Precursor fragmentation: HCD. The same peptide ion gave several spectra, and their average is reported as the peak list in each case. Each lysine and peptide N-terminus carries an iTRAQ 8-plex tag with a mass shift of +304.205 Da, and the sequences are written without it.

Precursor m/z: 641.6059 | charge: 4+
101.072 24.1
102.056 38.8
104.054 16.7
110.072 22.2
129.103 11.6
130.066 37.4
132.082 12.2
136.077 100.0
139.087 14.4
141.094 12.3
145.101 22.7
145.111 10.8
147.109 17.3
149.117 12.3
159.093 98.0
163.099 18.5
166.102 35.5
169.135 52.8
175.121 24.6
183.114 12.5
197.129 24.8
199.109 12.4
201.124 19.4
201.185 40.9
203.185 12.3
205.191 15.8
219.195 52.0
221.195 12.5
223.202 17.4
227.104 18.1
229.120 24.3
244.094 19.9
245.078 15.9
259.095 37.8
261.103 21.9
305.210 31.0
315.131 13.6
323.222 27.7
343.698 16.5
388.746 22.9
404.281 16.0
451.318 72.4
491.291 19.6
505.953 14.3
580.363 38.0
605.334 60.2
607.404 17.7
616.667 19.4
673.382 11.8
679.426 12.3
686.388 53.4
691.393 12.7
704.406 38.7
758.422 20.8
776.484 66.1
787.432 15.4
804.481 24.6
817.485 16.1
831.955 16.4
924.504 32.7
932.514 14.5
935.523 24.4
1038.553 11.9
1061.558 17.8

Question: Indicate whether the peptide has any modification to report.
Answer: No, none.

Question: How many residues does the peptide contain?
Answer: 16 residues.

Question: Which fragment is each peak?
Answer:
ion	m/z
y1 +K	451.318
y2 +E	580.363
y3 +V	679.426
y4 +P	776.484
y4++	388.746
b1 +W	491.291
b2 +N	605.334
b3 +V	704.406
b4 +L	817.485
b5 +D	932.514
b6 +E	1061.558
b3-H2O	686.388
internal DQA	315.131
imm(Q)	101.072
imm(E)	102.056
imm(W)	159.093
whole tag	305.210

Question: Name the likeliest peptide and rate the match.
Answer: {"WNVLDELDQAWLPVEK": "near certain"}

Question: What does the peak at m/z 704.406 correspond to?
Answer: At m/z 704.406: b3, corresponding to the first 3 residues (WNV), charge 1+.

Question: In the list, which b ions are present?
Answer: b1, b2, b3, b4, b5 and b6.

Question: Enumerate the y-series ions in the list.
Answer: y1, y2, y3 and y4.

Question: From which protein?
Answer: 2,3-bisphosphoglycerate-dependent phosphoglycerate mutase (gpmA, P62707), residues 68 to 83.